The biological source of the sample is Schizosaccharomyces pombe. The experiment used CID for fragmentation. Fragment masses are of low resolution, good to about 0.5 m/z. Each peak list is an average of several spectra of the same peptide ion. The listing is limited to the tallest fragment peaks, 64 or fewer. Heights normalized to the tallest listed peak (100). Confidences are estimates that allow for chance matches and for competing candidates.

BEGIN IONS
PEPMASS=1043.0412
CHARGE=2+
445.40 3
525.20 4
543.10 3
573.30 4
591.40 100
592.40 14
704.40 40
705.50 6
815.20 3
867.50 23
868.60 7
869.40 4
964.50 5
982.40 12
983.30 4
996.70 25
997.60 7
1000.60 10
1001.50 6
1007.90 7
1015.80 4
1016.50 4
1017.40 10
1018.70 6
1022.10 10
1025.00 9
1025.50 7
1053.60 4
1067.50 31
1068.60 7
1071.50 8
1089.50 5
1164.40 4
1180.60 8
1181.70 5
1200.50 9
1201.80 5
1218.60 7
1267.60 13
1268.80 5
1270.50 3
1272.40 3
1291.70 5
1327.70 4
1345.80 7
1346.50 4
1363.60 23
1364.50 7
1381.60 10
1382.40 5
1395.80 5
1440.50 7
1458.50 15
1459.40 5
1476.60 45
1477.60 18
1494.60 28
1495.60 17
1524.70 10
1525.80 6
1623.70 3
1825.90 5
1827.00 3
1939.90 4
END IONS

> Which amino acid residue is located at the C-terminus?
That is lysine (K).

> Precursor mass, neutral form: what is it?
The m/z less the proton mass (1.00728), all multiplied by 2, is 2084.068 Da.

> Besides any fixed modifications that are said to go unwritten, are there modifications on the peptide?
Modifications to report: none.

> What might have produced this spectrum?
SVSTSVEQSIAEYLPSFIK
Est. probability: 99%

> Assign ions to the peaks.
y5 at 591.40; y6 +L at 704.40; y7 +Y at 867.50; y9 +AE at 1067.50; y10 +I at 1180.60; y11 +S at 1267.60; y12 +Q at 1395.80; y13 +E at 1524.70; y14 +V at 1623.70; b11 at 1089.50; b12 +E at 1218.60; b13 +Y at 1381.60; b14 +L at 1494.60; b17 +PSF at 1825.90; y5-H2O at 573.30; y9-H2O++ at 525.20; b6-H2O at 543.10; b11-H2O at 1071.50; b12-H2O at 1200.50; b13-H2O at 1363.60; b14-H2O at 1476.60; y5 isotope at 592.40; y6 isotope at 705.50; y7 isotope at 868.60; y9 isotope at 1068.60; y10 isotope at 1181.70; b13 isotope at 1382.40; b14-H2O isotope at 1477.60; b14 isotope at 1495.60; y13 isotope at 1525.80; b17 isotope at 1827.00

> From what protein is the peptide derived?
Uncharacterized protein C962.01 (SPCC962.01, O14065), residues 291 to 309.

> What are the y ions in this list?
y5, y6, y7, y9, y10, y11, y12, y13 and y14.